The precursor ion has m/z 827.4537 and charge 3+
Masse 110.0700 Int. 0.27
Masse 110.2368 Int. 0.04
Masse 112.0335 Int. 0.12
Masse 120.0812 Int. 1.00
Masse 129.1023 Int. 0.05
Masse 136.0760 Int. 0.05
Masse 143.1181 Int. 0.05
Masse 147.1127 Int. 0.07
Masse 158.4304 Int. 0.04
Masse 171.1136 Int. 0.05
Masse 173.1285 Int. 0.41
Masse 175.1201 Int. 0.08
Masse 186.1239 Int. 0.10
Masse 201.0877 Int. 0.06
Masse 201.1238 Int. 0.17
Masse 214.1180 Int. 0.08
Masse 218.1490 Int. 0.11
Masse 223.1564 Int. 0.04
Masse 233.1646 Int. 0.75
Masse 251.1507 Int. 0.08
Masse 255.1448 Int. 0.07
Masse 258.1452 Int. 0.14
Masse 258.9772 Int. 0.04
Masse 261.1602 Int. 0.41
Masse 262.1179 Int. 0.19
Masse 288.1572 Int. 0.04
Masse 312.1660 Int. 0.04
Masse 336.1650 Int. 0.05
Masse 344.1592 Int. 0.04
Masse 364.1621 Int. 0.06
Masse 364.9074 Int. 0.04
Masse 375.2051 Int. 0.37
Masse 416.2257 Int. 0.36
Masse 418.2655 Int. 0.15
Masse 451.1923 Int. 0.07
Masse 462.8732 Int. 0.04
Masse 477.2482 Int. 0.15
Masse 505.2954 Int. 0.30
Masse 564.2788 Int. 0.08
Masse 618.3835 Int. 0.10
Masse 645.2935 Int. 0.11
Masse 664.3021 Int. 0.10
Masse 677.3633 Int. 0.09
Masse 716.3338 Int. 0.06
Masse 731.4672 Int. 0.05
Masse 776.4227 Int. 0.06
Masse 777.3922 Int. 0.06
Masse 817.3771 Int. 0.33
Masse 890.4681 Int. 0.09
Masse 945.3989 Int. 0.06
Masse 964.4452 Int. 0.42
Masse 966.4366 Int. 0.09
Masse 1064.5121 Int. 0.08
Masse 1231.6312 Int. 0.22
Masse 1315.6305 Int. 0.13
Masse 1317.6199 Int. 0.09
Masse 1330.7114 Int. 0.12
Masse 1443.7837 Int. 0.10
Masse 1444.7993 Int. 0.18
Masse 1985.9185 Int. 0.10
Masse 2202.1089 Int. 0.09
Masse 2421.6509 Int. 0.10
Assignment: IFNVSPEHIIVGN(deam)GAAELISSLAK
How sure: probable, 85%
Could also be: none found
Modifications: deamidation on N13; Formula: C112H182N28O35; Theoretical neutral mass: 2479.3322 Da; Error: +2.8 ppm; Backbone bonds with an ion: 11 of 23; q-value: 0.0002; Protein match: Aminotransferase (TPE_1960, S6A8U4); Protein positions: 335-358
Explained peaks:
y1+	147.1127
y2+	218.1490
y4+	418.2655
y5+	505.2954
y6+	618.3835
y7+	731.4672
y13+	1231.6312
y14+	1330.7114
y15+	1443.7837
b2+	261.1602
b3+	375.2051
y1-H2O+	129.1023
y2-NH3+	201.1238
a2+	233.1646
int NV-CO	186.1239
int AE	201.0877
int NV	214.1180
int HI-CO	223.1564
int HI	251.1507
int FN	262.1179
int ISS	288.1572
int PEH	364.1621
int SPEH	451.1923
int PEHI	477.2482
immonium H	110.0700
immonium F	120.0812

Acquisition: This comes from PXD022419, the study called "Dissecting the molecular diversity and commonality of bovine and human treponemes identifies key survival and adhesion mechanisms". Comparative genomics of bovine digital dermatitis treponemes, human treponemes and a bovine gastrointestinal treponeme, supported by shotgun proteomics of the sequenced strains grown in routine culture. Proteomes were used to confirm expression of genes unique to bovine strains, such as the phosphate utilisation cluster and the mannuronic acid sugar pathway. Sample details: organism: Treponema pedis; material: cell pellet. The peptides result from digestion with trypsin. Instrument = Q Exactive.